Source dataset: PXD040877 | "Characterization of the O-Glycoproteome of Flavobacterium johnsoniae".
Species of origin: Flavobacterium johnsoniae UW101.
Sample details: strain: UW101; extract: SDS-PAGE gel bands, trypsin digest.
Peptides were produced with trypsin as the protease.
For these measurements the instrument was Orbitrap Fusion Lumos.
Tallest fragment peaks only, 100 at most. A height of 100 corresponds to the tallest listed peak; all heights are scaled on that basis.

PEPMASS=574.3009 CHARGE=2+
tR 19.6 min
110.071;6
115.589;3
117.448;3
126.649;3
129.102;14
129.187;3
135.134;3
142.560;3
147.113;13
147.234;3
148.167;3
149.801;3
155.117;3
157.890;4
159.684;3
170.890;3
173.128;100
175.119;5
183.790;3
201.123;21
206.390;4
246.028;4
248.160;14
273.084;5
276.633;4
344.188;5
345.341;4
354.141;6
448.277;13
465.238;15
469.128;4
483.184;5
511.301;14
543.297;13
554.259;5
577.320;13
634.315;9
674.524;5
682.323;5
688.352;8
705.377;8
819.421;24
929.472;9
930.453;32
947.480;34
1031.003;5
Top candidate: TVQNQESLTK
Assignment confidence: 0.99
Modified residues: none | Elemental formula: C47H82N14O19 | Calculated monoisotopic mass: 1146.5881 Da | Precursor mass error: -0.7 ppm | Intensity explained: 70% | Cleavages seen: 7 of 9
Fragment annotation:
  147.113 y1
  248.160 y2
  448.277 y4
  577.320 y5
  705.377 y6
  819.421 y7
  947.480 y8
  201.123 b2
  129.102 y1-H2O
  688.352 y6-NH3
  344.188 y6-H2O^2
  929.472 y8-H2O
  930.453 y8-NH3
  465.238 y8-H2O^2
  554.259 b5-NH3
  173.128 a2